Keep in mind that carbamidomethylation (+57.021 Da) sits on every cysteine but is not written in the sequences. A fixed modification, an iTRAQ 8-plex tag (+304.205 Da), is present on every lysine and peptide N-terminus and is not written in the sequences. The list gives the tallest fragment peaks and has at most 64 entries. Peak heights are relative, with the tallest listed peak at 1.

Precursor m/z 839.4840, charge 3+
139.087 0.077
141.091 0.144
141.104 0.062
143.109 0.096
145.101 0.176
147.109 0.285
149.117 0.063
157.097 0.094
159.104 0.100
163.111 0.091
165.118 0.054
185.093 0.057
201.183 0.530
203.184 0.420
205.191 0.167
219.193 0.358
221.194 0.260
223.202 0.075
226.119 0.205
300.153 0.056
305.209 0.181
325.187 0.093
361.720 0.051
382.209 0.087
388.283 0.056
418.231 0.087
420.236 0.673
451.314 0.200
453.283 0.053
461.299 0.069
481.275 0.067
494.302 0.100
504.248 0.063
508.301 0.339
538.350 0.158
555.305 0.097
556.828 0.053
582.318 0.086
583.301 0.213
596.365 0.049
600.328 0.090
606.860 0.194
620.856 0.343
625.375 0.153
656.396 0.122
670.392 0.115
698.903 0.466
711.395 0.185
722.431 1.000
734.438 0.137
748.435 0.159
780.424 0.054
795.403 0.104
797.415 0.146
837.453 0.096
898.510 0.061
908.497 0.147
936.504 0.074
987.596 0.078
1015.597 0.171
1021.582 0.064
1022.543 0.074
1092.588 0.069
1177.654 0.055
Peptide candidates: {"DYKPQVGVIADPSSK": 0.99}
Modifications: only the fixed ones; Calculated mass: 2515.4414 Da; Mass error: -4.5 ppm; Intensity explained: 54%; Bonds covered: 14 of 14; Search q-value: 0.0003; Neutral mass: 2515.430 Da; Order taken from the database: none
Fragment annotation:
157.097: int(VG)
185.093: int(PS)
226.119: int(PQ)
300.153: int(IAD)
305.209: tag ion
325.187: int(PQV)
361.720: y4(2+)
382.209: int(PQVG)
420.236: b1
451.314: y1
481.275: int(PQVGV)
508.301: b3(2+)
538.350: y2
555.305: a2
556.828: b4(2+)
583.301: b2
596.365: int(YK)
620.856: b5(2+)
625.375: y3
670.392: b6(2+)
698.903: b7(2+)
722.431: y4
748.435: b8(2+)
837.453: y5
908.497: y6
987.596: a3
1015.597: b3
1021.582: y7
1177.654: y9

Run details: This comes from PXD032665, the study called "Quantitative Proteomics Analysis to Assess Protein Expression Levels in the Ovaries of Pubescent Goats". Source species: Capra hircus. The sample: strain: Anhui white goat; material: ovary; itraq mix: prepubertal and pubertal ovaries. enzyme=trypsin. Note that the instrument was Q Exactive HF.